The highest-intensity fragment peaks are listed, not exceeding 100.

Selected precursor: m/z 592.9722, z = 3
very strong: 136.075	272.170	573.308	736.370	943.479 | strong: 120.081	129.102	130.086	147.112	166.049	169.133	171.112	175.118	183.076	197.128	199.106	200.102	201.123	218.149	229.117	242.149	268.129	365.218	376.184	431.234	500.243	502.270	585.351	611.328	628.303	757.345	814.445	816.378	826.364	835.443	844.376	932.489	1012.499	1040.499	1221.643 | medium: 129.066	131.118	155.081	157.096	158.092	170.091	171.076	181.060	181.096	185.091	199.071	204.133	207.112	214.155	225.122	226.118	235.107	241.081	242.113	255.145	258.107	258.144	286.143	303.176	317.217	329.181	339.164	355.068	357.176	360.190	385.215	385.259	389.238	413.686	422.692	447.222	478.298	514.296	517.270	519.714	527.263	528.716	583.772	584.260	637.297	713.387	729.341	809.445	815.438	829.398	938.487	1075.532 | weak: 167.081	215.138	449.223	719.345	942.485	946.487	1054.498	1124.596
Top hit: AQPTSAPSVESHPVLEK, highly likely, 90%
Modified residues: none; Chemical formula: C77H125N21O27; Calculated monoisotopic mass: 1775.9054 Da; Cleavages seen: 8 of 16; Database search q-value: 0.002; Termini: one end was not made by the enzyme; Residues whose order the peaks leave open: A1-Q2, P3-A6, S8-V9, S11-H12, P13-V14, L15-E16
Assigned peaks: 129.102 is y1-18; 130.086 is y1-17; 147.112 is y1; 183.076 is b2-17; 200.102 is b2; 258.144 is y2-18; 389.238 is y3; 585.351 is y5; 611.328 is y11^2; 809.445 is y7; 938.487 is y8; 1124.596 is y10; 1221.643 is y11

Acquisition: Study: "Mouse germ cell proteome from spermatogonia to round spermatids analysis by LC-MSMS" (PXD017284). The sample under study is from Mus musculus. Sample conditions: material: male germ cells; fraction: fraction 1. The proteins underwent trypsin digestion. Acquisition: HCD on Q Exactive HF.